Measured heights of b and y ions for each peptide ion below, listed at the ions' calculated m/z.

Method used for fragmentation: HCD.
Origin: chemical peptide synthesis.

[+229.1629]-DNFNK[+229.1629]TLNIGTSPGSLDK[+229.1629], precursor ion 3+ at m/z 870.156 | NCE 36
345.197 17 b(1)
376.276 71 y(1)
423.250 15 y(6)++
459.240 6 b(2)
466.766 3 y(7)++
491.303 21 y(2)
539.308 13 b(5)++
589.832 27 b(6)++
604.387 10 y(3)
606.308 5 b(3)
646.374 29 b(7)++
691.419 11 y(4)
703.396 100 b(8)++
720.351 7 b(4)
748.440 16 y(5)
759.938 29 b(9)++
788.448 27 b(10)++
838.972 21 b(11)++
845.493 74 y(6)
882.488 20 b(12)++
932.525 24 y(7)
945.059 3 y(14)++
959.525 3 b(14)++
1002.081 3 y(15)++
1003.041 3 b(15)++
1033.573 12 y(8)
1059.583 2 b(16)++
1075.615 2 y(16)++
1077.609 5 b(5)
1090.594 41 y(9)
1117.097 8 b(17)++
1132.636 6 y(17)++
1178.657 5 b(6)
1203.678 11 y(10)
1291.741 4 b(7)
1317.721 10 y(11)
1405.784 8 b(8)
1430.805 3 y(12)
1518.868 4 b(9)
1531.853 3 y(13)
1575.890 2 b(10)
1676.937 2 b(11)
1763.969 2 b(12)

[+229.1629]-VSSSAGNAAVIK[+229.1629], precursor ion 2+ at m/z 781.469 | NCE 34
329.239 61 b(1)
376.276 100 y(1)
416.271 24 b(2)
489.360 61 y(2)
503.303 20 b(3)
588.428 24 y(3)
590.335 24 b(4)
659.465 18 y(4)
661.372 22 b(5)
718.393 17 b(6)
730.502 12 y(5)
832.436 25 b(7)
844.545 7 y(6)
901.567 20 y(7)
903.473 32 b(8)
972.604 9 y(8)
974.510 40 b(9)
1059.636 9 y(9)
1073.579 28 b(10)
1146.668 10 y(10)
1186.663 8 b(11)
1233.700 23 y(11)

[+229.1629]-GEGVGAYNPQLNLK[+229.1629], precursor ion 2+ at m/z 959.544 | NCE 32
287.192 10 b(1)
376.276 72 y(1)
416.234 38 b(2)
473.256 25 b(3)
489.360 35 y(2)
572.324 47 b(4)
603.403 55 y(3)
629.346 29 b(5)
700.383 51 b(6)
716.487 29 y(4)
844.545 6 y(5)
863.446 47 b(7)
941.598 100 y(6)
977.489 99 b(8)
1055.641 28 y(7)
1074.542 3 b(9)
1202.600 18 b(10)
1218.704 15 y(8)
1289.741 6 y(9)
1315.684 13 b(11)
1346.763 22 y(10)
1429.727 12 b(12)
1445.831 3 y(11)
1502.853 9 y(12)
1542.811 8 b(13)
1631.895 2 y(13)

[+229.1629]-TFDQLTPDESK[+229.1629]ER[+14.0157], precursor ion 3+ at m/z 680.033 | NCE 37
189.135 49 y(1)
318.177 3 y(2)
331.218 21 b(1)
338.221 2 y(3)++
381.737 27 y(4)++
446.258 100 y(5)++
478.286 12 b(2)
503.772 2 y(6)++
552.298 32 y(7)++
593.313 64 b(3)
602.822 11 y(8)++
659.364 7 y(9)++
721.372 45 b(4)
723.393 16 y(10)++
762.467 3 y(4)
780.907 3 y(11)++
834.456 16 b(5)
854.441 6 y(12)++
860.962 2 b(11)++
891.510 8 y(5)
925.483 8 b(12)++
935.504 11 b(6)
1006.537 2 y(6)
1103.589 25 y(7)
1147.583 8 b(8)
1204.637 6 y(8)
1276.626 1 b(9)
1317.721 2 y(9)

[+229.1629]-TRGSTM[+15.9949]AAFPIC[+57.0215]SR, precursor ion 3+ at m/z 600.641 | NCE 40
175.119 28 y(1)
244.163 4 b(2)++
262.151 10 y(2)
272.674 4 b(3)++
316.190 2 b(4)++
316.663 20 y(5)++
331.218 3 b(1)
366.714 6 b(5)++
390.197 3 y(6)++
422.182 17 y(3)
440.231 11 b(6)++
475.750 12 b(7)++
487.319 2 b(2)
511.269 20 b(8)++
535.266 19 y(4)
584.803 18 b(9)++
632.318 100 y(5)
633.329 38 b(10)++
732.420 2 b(5)
769.886 2 b(12)++
779.387 29 y(6)
850.424 21 y(7)
879.456 1 b(6)
921.461 16 y(8)
950.493 2 b(7)
1021.530 4 b(8)
1168.598 3 b(9)

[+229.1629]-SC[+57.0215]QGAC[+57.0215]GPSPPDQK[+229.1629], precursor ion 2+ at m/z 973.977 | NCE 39
317.202 19 b(1)
376.276 31 y(1)
477.233 18 b(2)
504.334 100 y(2)
605.291 22 b(3)
619.361 8 y(3)
662.313 27 b(4)
716.414 22 y(4)
733.350 33 b(5)
813.467 100 y(5)
893.381 27 b(6)
900.499 7 y(6)
950.402 28 b(7)
997.552 11 y(7)
1047.455 4 b(8)
1054.573 12 y(8)
1134.487 26 b(9)
1214.604 5 y(9)
1342.662 3 y(11)
1443.619 6 b(12)

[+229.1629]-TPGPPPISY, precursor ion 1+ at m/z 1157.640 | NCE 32
331.218 29 b(1)
479.250 6 y(4)
485.292 31 b(3)
576.303 61 y(5)
582.345 11 b(4)
673.356 100 y(6)
679.398 5 b(5)
730.377 9 y(7)
776.450 1 b(6)
827.430 75 y(8)
889.534 10 b(7)
976.567 13 b(8)

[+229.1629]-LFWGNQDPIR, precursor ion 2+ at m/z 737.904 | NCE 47
175.119 75 y(1)
288.203 5 y(2)
343.254 50 b(1)
385.256 100 y(3)
490.323 24 b(2)
676.402 4 b(3)
733.423 5 b(4)
799.406 2 y(7)
847.466 3 b(5)
1090.552 1 b(7)